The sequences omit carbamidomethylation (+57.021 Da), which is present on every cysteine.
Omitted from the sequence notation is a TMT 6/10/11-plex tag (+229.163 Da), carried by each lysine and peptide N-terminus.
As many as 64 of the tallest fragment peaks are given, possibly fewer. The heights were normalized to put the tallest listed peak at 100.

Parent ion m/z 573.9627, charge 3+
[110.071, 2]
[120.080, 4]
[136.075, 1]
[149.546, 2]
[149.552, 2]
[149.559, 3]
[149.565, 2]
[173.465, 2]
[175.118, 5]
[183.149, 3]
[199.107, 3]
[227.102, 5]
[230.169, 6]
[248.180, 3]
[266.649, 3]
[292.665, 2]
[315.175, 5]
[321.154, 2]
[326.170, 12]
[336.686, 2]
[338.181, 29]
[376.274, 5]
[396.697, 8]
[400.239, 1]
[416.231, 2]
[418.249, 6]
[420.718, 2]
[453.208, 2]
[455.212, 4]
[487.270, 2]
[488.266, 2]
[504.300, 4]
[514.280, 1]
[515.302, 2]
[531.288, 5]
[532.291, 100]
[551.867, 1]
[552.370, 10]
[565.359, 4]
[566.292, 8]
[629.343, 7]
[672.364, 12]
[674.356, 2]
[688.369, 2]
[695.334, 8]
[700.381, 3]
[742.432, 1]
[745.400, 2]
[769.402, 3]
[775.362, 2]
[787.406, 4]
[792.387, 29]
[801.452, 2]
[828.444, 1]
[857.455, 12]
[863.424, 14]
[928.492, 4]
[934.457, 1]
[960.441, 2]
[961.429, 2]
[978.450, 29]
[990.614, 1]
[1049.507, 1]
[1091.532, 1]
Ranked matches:
1. STNPLDAPEIDYR - firm
Mods: only the fixed ones
Elemental formula: C72[13C]4H119N18[15N]O26
Share of listed intensity explained: 74%
Bond coverage: 11 of 12
Protein: Uncharacterized protein (CTHT_0048040, G0SAW6)
Position in protein: 499-511
Protein's organism: Chaetomium thermophilum
Observed mass: 1718.866 Da
Residues whose order the peaks leave open: S1-T2
Fragment annotation:
[110.071, 2] <?>
[120.080, 4] <?>
[136.075, 1] <immonium Y>
[149.546, 2] <?>
[149.552, 2] <?>
[149.559, 3] <?>
[149.565, 2] <?>
[173.465, 2] <?>
[175.118, 5] <y1>
[183.149, 3] <?>
[199.107, 3] <internal PE-CO>
[227.102, 5] <internal PE>
[230.169, 6] <tag ion>
[248.180, 3] <?>
[266.649, 3] <?>
[292.665, 2] <?>
[315.175, 5] <?>
[321.154, 2] <y2-NH3>
[326.170, 12] <internal PLD>
[336.686, 2] <?>
[338.181, 29] <y2>
[376.274, 5] <?>
[396.697, 8] <y6^2>
[400.239, 1] <b2-H2O>
[416.231, 2] <?>
[418.249, 6] <b2>
[420.718, 2] <?>
[453.208, 2] <y3>
[455.212, 4] <internal PEID>
[487.270, 2] <?>
[488.266, 2] <?>
[504.300, 4] <a3>
[514.280, 1] <b3-H2O>
[515.302, 2] <?>
[531.288, 5] <?>
[532.291, 100] <b3>
[551.867, 1] <?>
[552.370, 10] <?>
[565.359, 4] <?>
[566.292, 8] <y4>
[629.343, 7] <b4>
[672.364, 12] <?>
[674.356, 2] <?>
[688.369, 2] <?>
[695.334, 8] <y5>
[700.381, 3] <?>
[742.432, 1] <b5>
[745.400, 2] <?>
[769.402, 3] <?>
[775.362, 2] <y6-NH3>
[787.406, 4] <?>
[792.387, 29] <y6>
[801.452, 2] <?>
[828.444, 1] <?>
[857.455, 12] <b6>
[863.424, 14] <y7>
[928.492, 4] <b7>
[934.457, 1] <?>
[960.441, 2] <y8-H2O>
[961.429, 2] <y8-NH3>
[978.450, 29] <y8>
[990.614, 1] <?>
[1049.507, 1] <?>
[1091.532, 1] <y9>

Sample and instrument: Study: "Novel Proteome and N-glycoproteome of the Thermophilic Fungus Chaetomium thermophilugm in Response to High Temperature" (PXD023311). Origin (species): Thermochaetoides thermophila. Conditions of this sample: strain: CGMCC 3.17990; material: mycelium; medium: CCM medium; time: 3 days growth; temperature: 30, 50 and 55 °C mixed in one TMT set; fraction: 7. Enzymatic digestion was performed using trypsin. The measurements used Q Exactive Plus as the mass spectrometer and HCD for fragmentation.